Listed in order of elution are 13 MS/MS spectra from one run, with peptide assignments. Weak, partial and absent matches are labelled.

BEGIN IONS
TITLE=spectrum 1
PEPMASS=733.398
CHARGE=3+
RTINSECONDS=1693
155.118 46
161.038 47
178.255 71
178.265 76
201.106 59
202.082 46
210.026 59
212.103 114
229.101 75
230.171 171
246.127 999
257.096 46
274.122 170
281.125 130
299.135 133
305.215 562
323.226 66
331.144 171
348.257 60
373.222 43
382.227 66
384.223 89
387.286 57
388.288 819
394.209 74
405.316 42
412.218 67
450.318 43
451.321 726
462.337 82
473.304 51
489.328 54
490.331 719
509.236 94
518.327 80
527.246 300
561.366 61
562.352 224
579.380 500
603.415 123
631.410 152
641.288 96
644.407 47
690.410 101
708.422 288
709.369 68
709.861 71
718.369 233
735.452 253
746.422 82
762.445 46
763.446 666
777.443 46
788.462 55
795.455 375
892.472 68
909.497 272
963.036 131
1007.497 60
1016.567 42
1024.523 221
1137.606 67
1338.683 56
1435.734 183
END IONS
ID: C[+57.0215]IGK[+304.2071]PGGSLDNSEQK[+304.2071], near certain, 99%
Assigned peaks: {"a2": 246.13, "y1": 451.32, "internal GK[+304.2071]": 490.33, "b4": 763.45, "cleaved tag": 305.22, "y2": 579.38, "y4": 795.46, "internal PGGSLD": 527.25, "y3": 708.42, "y5": 909.50, "a4": 735.45, "y11++": 718.37, "y2-NH3": 562.35, "y6": 1024.52, "y11": 1435.73, "b3": 331.14, "b2": 274.12, "internal PGGS": 299.14, "y13++": 963.04, "internal IGK[+304.2071]": 603.42, "internal PGG": 212.10, "y3-H2O": 690.41, "internal GK[+304.2071]-CO": 462.34, "b4-NH3": 746.42, "y11-NH3++": 709.86, "y11-H2O++": 709.37, "y5-NH3": 892.47, "y7": 1137.61, "internal PGGSL": 412.22, "b4++": 382.23, "y2-H2O": 561.37, "y6-NH3": 1007.50, "y10": 1338.68, "internal GK[+304.2071]PG": 644.41, "internal NS": 202.08, "y4-H2O": 777.44, "b4-H2O++": 373.22}

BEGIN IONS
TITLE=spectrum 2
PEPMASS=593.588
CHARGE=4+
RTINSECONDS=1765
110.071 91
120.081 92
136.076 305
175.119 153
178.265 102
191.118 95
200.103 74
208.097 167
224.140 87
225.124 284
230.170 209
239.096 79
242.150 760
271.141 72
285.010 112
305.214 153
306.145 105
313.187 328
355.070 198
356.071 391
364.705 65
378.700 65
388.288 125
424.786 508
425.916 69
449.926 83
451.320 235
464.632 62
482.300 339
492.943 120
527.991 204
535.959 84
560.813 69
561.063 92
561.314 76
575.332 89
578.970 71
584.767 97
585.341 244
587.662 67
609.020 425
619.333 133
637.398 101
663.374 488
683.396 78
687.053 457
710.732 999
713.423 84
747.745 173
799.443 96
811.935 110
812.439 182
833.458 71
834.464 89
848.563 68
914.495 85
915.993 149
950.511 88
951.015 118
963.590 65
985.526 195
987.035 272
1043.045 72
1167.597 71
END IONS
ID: LQAAYAGDK[+304.2071]ADDIQK[+304.2071]R, near certain, 99%
Assigned peaks: {"y14+++": 710.73, "b2": 242.15, "y4++": 424.79, "y12+++": 663.37, "y13+++": 687.05, "y11+++": 609.02, "y5++": 482.30, "b3": 313.19, "imm. Y": 136.08, "b2-NH3": 225.12, "y10+++": 585.34, "y8+++": 527.99, "cleaved tag": 305.21, "y1": 175.12, "internal AAY": 306.15, "y7++": 575.33, "b2-H2O": 224.14, "internal QA": 200.10, "internal QAA": 271.14, "y4": 848.56, "y5": 963.59}

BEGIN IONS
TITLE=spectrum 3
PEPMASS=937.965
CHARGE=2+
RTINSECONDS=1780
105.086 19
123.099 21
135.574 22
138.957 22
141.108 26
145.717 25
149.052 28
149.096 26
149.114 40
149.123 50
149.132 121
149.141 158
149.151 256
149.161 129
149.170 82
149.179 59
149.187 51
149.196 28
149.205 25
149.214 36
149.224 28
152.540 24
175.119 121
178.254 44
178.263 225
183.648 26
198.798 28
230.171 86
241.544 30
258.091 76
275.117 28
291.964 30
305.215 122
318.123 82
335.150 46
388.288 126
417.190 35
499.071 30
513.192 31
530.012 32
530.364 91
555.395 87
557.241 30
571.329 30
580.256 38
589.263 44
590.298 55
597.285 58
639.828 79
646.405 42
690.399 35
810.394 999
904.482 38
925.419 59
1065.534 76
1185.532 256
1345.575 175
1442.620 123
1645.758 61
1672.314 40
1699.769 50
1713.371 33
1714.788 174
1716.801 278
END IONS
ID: K[+304.2071]PC[+57.0215]PYDGGVYVC[+57.0215]R, toss-up, 60% / [+304.2071]-KPC[+57.0215]PYDGGVYVC[+57.0215]R, long shot, 35%
Positional isomers that this scan does not fully resolve.
Assigned peaks for the leading candidate: {"y7": 810.39, "y10": 1185.53, "y11": 1345.58, "y12": 1442.62, "cleaved tag": 305.22, "y1": 175.12, "b2": 530.36, "y2-NH3": 318.12, "b9++": 639.83, "b6": 1065.53, "internal PC[+57.0215]": 258.09, "y8": 925.42, "y4": 597.29, "b8++": 590.30, "y2": 335.15, "internal PYDGGV": 589.26, "y4-NH3": 580.26, "y3-NH3": 417.19, "b3": 690.40}

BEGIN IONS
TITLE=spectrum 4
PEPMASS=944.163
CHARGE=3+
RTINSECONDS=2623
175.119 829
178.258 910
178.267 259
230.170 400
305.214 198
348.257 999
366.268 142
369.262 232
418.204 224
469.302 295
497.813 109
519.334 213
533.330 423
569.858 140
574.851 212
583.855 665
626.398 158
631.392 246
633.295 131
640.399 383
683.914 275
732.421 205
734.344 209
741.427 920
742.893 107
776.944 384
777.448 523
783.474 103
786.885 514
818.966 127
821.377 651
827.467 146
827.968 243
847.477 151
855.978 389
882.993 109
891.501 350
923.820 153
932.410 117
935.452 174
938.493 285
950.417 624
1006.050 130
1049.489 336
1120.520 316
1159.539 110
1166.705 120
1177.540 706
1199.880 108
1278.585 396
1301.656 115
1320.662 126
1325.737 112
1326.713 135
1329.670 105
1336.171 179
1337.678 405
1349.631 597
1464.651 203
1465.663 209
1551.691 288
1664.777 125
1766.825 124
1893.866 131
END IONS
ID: [+304.2071]-K[+304.2071]AEGATLSN[+0.9840]ATGAVESTSQAGDR, near certain, 99%
Assigned peaks: {"b9++": 741.43, "y1": 175.12, "y12": 1177.54, "b6++": 583.86, "y8": 821.38, "y9": 950.42, "y14": 1349.63, "b10++ iso1": 777.45, "b5++": 533.33, "y13": 1278.59, "b12++": 855.98, "b10++": 776.94, "b7++": 640.40, "b13++": 891.50, "y10": 1049.49, "y11": 1120.52, "b3++": 469.30, "y16": 1551.69, "p-NH3+++": 938.49, "b8++": 683.91, "b7-H2O++": 631.39, "b11++ iso1": 827.97, "b1++": 369.26, "y4": 418.20, "b6-H2O++": 574.85, "y15 iso1": 1465.66, "y7": 734.34, "b9-H2O++": 732.42, "y15": 1464.65, "cleaved tag": 305.21, "b12-NH3++": 847.48, "b11++": 827.47, "y6": 633.30, "y20": 1893.87, "b11-NH3++": 818.97, "y17": 1664.78, "b6": 1166.71, "y9-H2O": 932.41, "y12-H2O": 1159.54, "b13-NH3++": 882.99, "b4++": 497.81}

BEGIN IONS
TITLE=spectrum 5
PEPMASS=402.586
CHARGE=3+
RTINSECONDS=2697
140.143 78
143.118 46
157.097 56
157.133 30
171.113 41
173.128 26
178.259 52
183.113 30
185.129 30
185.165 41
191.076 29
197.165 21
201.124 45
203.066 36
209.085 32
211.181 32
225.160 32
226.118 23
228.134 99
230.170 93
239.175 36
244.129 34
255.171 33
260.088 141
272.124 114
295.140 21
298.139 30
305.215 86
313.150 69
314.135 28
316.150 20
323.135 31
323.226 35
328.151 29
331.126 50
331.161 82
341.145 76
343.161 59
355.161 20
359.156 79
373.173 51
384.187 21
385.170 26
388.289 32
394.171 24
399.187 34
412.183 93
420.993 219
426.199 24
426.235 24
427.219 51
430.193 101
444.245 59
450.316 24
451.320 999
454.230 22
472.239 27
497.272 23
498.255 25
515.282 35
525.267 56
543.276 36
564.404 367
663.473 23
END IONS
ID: LSDGVAVLK[+304.2071], near certain, 99%
Assigned peaks: {"y1": 451.32, "y2": 564.40, "internal SDG": 260.09, "internal DGV": 272.12, "internal GVA": 228.13, "cleaved tag": 305.22, "internal SDGV": 359.16, "a5": 444.25, "internal DGVA": 343.16, "internal GV": 157.10, "b6-H2O": 525.27, "b4": 373.17, "internal VA-CO": 143.12, "b2": 201.12, "internal VA": 171.11, "b6": 543.28, "internal SD": 203.07, "a6": 515.28, "b3-H2O": 298.14, "b2-H2O": 183.11, "b5": 472.24, "a2": 173.13, "y3": 663.47, "b5-H2O": 454.23, "b3": 316.15, "b4-H2O": 355.16}

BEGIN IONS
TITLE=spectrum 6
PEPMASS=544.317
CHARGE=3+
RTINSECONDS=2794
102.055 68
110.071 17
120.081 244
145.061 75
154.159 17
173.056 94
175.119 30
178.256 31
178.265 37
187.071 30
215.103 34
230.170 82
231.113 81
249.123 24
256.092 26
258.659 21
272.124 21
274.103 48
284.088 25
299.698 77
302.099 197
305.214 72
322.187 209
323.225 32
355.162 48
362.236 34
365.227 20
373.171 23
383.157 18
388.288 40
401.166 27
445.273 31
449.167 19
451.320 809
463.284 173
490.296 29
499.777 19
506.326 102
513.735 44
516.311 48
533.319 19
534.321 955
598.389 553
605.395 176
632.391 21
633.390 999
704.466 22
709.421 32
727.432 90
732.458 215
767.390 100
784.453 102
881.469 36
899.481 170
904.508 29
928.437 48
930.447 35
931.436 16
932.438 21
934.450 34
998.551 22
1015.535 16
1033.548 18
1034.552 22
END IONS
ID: [+304.2071]-GTAVVN[+0.9840]GEFK[+304.2071], near certain, 99%
Assigned peaks: {"b4": 633.39, "b3": 534.32, "y1": 451.32, "y2": 598.39, "imm. F": 120.08, "b5": 732.46, "internal N[+0.9840]GE": 302.10, "a4": 605.40, "b2": 463.28, "y5": 899.48, "a3": 506.33, "y4": 784.45, "internal N[+0.9840]G": 173.06, "y3": 727.43, "y2++": 299.70, "internal N[+0.9840]G-CO": 145.06, "cleaved tag": 305.21, "imm. E": 102.06, "b3-H2O": 516.31, "y5-H2O": 881.47, "internal VN[+0.9840]": 215.10, "b1": 362.24, "y3-H2O": 709.42, "b2-H2O": 445.27, "internal GE": 187.07, "b7": 904.51, "internal VN[+0.9840]GE": 401.17, "internal N[+0.9840]GE-H2O": 284.09, "y6": 998.55, "b8 iso1": 1034.55, "a5": 704.47, "internal VN[+0.9840]G": 272.12, "y6++": 499.78, "internal N[+0.9840]GEF": 449.17, "b8": 1033.55, "b8-H2O": 1015.54}

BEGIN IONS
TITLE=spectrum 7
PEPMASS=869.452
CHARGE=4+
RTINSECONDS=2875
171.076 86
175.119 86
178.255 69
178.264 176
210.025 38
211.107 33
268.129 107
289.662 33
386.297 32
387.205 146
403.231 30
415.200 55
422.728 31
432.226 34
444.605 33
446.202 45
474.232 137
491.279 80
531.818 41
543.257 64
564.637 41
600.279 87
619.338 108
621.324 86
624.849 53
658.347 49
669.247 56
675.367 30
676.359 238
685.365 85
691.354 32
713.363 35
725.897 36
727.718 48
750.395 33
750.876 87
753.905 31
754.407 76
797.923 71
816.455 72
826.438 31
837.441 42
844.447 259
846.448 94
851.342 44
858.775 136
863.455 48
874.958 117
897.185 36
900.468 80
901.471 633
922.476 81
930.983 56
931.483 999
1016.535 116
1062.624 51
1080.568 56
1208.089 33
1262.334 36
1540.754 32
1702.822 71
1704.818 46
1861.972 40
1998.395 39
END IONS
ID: [+304.2071]-GEQGPAGPP[+15.9949]GFQGLP[+15.9949]GPSGTTGEVGK[+304.2071]P[+15.9949]GER, likely, 70%
Assigned peaks: {"y16++": 931.48, "b7": 901.47, "b6": 844.45, "b4": 676.36, "y4": 474.23, "y23+++": 858.78, "y15++": 874.96, "y18++": 1016.54, "b3": 619.34, "internal GPP[+15.9949]": 268.13, "y14++": 846.45, "internal PP[+15.9949]GFQG": 600.28, "y1": 175.12, "internal P[+15.9949]G": 171.08, "y16+++": 621.32, "y16-H2O++": 922.48, "b2": 491.28, "y12++": 754.41, "a6": 816.46, "y13++": 797.92, "internal PP[+15.9949]GFQ": 543.26, "y19++": 1080.57, "internal PP[+15.9949]GF": 415.20, "y9++": 624.85, "y7": 1062.62, "b4-H2O": 658.35, "internal P[+15.9949]GFQ": 446.20, "y14-H2O++": 837.44, "y14+++": 564.64, "y7++": 531.82, "y16": 1861.97, "y11++": 725.90, "internal PP[+15.9949]": 211.11, "y10++": 675.37}

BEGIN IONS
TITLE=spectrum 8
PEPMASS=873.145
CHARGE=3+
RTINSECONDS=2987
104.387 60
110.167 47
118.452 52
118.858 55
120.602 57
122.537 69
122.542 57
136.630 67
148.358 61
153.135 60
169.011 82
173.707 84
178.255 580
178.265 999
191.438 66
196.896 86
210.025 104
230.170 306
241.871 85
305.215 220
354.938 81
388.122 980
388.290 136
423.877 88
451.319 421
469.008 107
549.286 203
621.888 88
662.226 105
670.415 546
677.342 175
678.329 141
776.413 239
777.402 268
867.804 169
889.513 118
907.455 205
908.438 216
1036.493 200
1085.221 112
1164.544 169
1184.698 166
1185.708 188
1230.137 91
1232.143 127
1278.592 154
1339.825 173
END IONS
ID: [+304.2071]-EDQVMQ[+0.9840]QNPPK[+304.2071]FDK[+304.2071], likely, 65% / [+304.2071]-EDQ[+0.9840]VMQQNPPK[+304.2071]FDK[+304.2071], long shot, 20% / [+304.2071]-EDQVMQQN[+0.9840]PPK[+304.2071]FDK[+304.2071], long shot, 5%
Positional isomers that this scan does not fully resolve.
Assigned peaks for the leading candidate: {"y6++": 670.42, "y1": 451.32, "b4": 776.41, "cleaved tag": 305.22, "b5": 907.46, "b2": 549.29, "b6": 1036.49, "b3": 677.34, "y6": 1339.83, "b7": 1164.54, "b8": 1278.59, "internal PPK[+304.2071]FD": 889.51, "y5++": 621.89}

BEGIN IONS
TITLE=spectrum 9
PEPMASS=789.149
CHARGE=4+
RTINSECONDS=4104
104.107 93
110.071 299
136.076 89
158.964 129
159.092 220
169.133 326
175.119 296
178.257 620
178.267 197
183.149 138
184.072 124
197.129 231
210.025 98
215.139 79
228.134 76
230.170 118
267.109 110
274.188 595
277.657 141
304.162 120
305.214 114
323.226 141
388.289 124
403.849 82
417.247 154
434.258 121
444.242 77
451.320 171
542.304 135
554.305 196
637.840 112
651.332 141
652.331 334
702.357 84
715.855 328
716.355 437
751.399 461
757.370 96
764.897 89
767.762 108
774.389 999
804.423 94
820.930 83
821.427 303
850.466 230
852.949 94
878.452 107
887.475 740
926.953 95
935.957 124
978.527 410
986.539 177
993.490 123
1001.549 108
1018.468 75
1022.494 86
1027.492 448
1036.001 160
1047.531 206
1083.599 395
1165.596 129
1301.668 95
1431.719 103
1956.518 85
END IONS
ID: [+304.2071]-ESMVVQWHEPINN[+0.9840]GGSPVIGYHLER, likely, 65% / [+304.2071]-ESMVVQWHEPIN[+0.9840]NGGSPVIGYHLER, long shot, 30%
Positional isomers that this scan does not fully resolve.
Assigned peaks for the leading candidate: {"y6": 774.39, "y7": 887.48, "b4": 751.40, "b16-NH3++": 1027.49, "b9++ iso1": 716.36, "b6": 978.53, "y9": 1083.60, "b3": 652.33, "b9++": 715.86, "internal PV-CO": 169.13, "imm. H": 110.07, "y1": 175.12, "internal PV": 197.13, "b5": 850.47, "imm. W": 159.09, "y4": 554.31, "y8": 986.54, "b16++": 1036.00, "y3": 417.25, "y4++": 277.66, "b8++": 651.33, "y9++": 542.30, "b1": 434.26, "y2": 304.16, "cleaved tag": 305.21, "internal HE": 267.11, "y14++": 757.37, "b8": 1301.67, "imm. Y": 136.08, "b11++": 820.93, "y7++": 444.24, "internal VQ": 228.13}

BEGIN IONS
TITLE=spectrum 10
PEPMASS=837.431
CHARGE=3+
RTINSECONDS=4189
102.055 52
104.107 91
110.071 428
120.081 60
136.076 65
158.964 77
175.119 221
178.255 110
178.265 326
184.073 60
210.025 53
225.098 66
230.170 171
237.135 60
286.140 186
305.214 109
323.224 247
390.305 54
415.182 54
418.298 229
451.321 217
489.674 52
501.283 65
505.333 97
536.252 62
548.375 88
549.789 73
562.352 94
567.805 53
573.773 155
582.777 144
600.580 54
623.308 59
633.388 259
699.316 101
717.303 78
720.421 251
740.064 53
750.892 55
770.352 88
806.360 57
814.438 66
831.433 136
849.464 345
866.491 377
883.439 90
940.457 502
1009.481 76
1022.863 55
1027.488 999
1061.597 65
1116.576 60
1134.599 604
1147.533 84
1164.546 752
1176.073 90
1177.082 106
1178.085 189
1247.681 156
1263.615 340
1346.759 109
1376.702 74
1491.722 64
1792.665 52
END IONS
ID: [+304.2071]-ISGASEK[+42.0106]DIVHSGLAYTMER, very likely, 90%
Assigned peaks: {"y9": 1027.49, "y10": 1164.55, "b8": 1134.60, "y8": 940.46, "imm. H": 110.07, "b6": 849.46, "y11": 1263.62, "b4": 633.39, "b5": 720.42, "b1": 418.30, "y1": 175.12, "internal K[+42.0106]D": 286.14, "b9": 1247.68, "y10-H2O++": 573.77, "y10++": 582.78, "cleaved tag": 305.21, "b10": 1346.76, "y5": 699.32, "b2": 505.33, "b3": 562.35, "y7": 883.44, "y6": 770.35, "y10-NH3": 1147.53, "y9-H2O": 1009.48, "y12": 1376.70, "b13++": 814.44, "internal HS": 225.10, "imm. Y": 136.08, "b7-H2O++": 501.28, "y13": 1491.72, "y4": 536.25, "b8-H2O": 1116.58, "internal VH": 237.14, "y11-H2O++": 623.31, "internal EK[+42.0106]D": 415.18, "a1": 390.31, "b8++": 567.81, "imm. E": 102.06}

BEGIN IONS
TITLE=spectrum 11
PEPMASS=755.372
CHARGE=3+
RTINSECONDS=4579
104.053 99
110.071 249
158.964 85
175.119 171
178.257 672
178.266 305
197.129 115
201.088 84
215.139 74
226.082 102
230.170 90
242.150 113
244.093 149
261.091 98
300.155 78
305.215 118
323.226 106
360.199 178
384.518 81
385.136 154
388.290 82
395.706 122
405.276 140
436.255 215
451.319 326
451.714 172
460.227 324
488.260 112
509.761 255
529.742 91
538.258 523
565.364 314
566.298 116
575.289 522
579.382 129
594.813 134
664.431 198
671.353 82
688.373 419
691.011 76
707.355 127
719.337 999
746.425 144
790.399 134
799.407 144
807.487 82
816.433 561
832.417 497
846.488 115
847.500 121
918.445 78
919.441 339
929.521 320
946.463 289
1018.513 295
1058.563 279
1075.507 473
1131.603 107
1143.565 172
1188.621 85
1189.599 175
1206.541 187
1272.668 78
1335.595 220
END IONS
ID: [+304.2071]-MEGD[-18.0106]LNEMEIQLSQANR, toss-up, 60% / [+304.2071]-ME[-18.0106]GDLNEMEIQLSQANR, long shot, 30%
Positional isomers that this scan does not fully resolve.
Assigned peaks for the leading candidate: {"b4": 719.34, "y7": 816.43, "y5": 575.29, "b5": 832.42, "b7": 1075.51, "y6": 688.37, "y8": 929.52, "b6": 946.46, "y9": 1058.56, "b9": 1335.60, "b1": 436.26, "b8": 1206.54, "y3": 360.20, "y10": 1189.60, "y1": 175.12, "internal NE": 244.09, "y7-NH3": 799.41, "cleaved tag": 305.22, "internal IQ": 242.15, "y4": 488.26, "internal NE-H2O": 226.08, "imm. M": 104.05, "internal EM": 261.09, "y6-NH3": 671.35}

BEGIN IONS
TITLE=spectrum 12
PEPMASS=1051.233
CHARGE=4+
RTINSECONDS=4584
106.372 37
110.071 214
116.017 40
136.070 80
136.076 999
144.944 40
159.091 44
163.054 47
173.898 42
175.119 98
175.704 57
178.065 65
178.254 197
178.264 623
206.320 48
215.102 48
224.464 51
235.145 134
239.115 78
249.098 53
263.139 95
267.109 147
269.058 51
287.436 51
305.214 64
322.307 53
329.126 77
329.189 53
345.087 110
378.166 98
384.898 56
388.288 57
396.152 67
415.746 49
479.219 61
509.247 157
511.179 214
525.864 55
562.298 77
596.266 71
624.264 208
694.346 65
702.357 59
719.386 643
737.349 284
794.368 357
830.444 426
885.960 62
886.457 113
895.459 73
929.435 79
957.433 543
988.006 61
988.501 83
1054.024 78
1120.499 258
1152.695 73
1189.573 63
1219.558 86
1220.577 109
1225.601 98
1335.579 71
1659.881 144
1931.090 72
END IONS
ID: HEEDLLGYYVDC[+57.0215]C[+57.0215]VAGTNMWEPC[+57.0215]NHK[+304.2071]PIGYNR, very likely, 90%
Assigned peaks: {"imm. Y": 136.08, "y6": 719.39, "b8": 957.43, "y11++": 830.44, "b7": 794.37, "b6": 737.35, "b9": 1120.50, "b4": 511.18, "imm. H": 110.07, "b5": 624.26, "y4": 509.25, "b2": 267.11, "y11": 1659.88, "internal YV-CO": 235.15, "y12-NH3++": 886.46, "y1": 175.12, "internal YVD": 378.17, "internal YV": 263.14, "b10": 1219.56, "y13++ iso1": 988.50, "a8": 929.44, "a2": 239.12, "a5": 596.27, "b3": 396.15, "cleaved tag": 305.21, "y17++": 1189.57, "y12-H2O++": 885.96, "b8++": 479.22, "y13++": 988.01, "y6-NH3": 702.36, "b2-H2O": 249.10, "internal VD": 215.10, "imm. W": 159.09}

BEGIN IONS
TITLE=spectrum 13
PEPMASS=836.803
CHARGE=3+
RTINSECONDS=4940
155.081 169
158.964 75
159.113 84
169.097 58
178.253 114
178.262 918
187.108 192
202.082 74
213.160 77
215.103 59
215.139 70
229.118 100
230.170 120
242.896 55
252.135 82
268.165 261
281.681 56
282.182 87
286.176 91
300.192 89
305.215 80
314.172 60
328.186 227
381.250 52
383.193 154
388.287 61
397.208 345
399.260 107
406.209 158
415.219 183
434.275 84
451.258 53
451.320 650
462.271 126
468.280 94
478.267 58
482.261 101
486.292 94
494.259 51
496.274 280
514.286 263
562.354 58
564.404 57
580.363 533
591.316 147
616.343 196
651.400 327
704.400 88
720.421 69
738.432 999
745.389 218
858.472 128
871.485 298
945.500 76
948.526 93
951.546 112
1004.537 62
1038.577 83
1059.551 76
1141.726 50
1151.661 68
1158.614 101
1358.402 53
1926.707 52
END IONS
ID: VSVLDVPGPPGPIEISNVSAEK[+304.2071], near certain, 99%
Assigned peaks: {"y4": 738.43, "y1": 451.32, "y2": 580.36, "internal GPIE": 397.21, "y3": 651.40, "y14++": 871.49, "b5-H2O": 496.27, "b5": 514.29, "b3-H2O": 268.17, "internal VLD": 328.19, "b2": 187.11, "internal SVLD": 415.22, "internal PG": 155.08, "internal PGPPG": 406.21, "internal PPGPIE": 591.32, "internal PPGPI": 462.27, "y6": 951.55, "b4": 399.26, "internal LD": 229.12, "a5": 486.29, "y16++": 948.53, "b3": 286.18, "internal SVL": 300.19, "internal SVL-H2O": 282.18, "a2": 159.11, "y7": 1038.58, "internal PGP": 252.14, "cleaved tag": 305.22, "internal VL": 213.16, "internal SN": 202.08, "y4-H2O": 720.42, "y8": 1151.66, "internal DV": 215.10, "y2-H2O": 562.35, "b2-H2O": 169.10, "y2-H2O++": 281.68, "b4-H2O": 381.25, "internal PGPIE": 494.26}

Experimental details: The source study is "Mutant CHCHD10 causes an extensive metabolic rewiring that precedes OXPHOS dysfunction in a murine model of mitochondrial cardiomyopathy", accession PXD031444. This sample is of Mus musculus origin. Experimental condition: material: heart. The proteins underwent trypsin digestion. Spectra from Orbitrap Fusion Lumos, fragmentation method HCD.